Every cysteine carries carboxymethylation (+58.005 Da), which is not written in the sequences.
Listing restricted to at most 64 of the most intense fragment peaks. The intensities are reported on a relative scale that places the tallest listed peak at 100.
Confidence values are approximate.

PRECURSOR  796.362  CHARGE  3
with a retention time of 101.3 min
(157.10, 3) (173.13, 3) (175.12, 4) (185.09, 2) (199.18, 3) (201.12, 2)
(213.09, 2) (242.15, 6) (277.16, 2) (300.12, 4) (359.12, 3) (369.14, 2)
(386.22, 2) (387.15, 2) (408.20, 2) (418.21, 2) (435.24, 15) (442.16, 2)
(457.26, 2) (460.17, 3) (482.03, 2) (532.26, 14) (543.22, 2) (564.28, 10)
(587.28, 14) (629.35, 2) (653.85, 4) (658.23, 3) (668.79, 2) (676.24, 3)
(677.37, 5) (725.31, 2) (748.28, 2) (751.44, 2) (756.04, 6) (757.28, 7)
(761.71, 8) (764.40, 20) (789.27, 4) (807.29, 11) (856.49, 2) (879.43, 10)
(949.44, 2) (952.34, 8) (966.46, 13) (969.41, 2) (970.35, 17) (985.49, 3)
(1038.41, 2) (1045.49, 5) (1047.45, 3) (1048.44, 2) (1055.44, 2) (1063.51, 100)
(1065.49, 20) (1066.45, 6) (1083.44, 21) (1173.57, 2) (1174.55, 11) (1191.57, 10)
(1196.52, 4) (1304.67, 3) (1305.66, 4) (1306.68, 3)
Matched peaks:
y1 175.12
y3 435.24
y4 564.28
y5 677.37
y6 764.40
y7 879.43
y8 966.46
y9 1063.51
y9(2+) 532.26
y10 1191.57
y11 1304.67
b4 359.12
b5 460.17
b7 676.24
b8 807.29
b9 970.35
b10 1083.44
b11 1196.52
y3-NH3 418.21
y9-H2O 1045.49
y10-H2O 1173.57
y10-NH3 1174.55
y10-H2O(2+) 587.28
b5-H2O 442.16
b7-H2O 658.23
b8-H2O 789.27
b9-H2O 952.34
a10 1055.44
PS-CO internal 157.10
SI-CO internal 173.13
PS internal 185.09
SI internal 201.12
IQ internal 242.15
YL internal 277.16
PSD internal 300.12
PSDS internal 387.15
MYL internal 408.20
Candidates:
  N(deam)GGETSEMYLIQPSDSIEPYR, probability 0.98
Modifications: deamidation on N1
Chemical formula: C102H155N25O39S
Monoisotopic mass: 2386.0635 Da
Cleavages seen: 15 of 20
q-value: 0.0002
Order not fixed by the main ion series: N1-E4, S6-E7, P19-Y20

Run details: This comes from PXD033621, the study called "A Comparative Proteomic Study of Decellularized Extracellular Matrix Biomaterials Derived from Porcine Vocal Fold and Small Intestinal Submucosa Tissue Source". The analysed material came from Sus scrofa. The sample: material: vocal fold; treatment: decellularized. Proteins were proteolysed with trypsin. Which instrument? Orbitrap Fusion.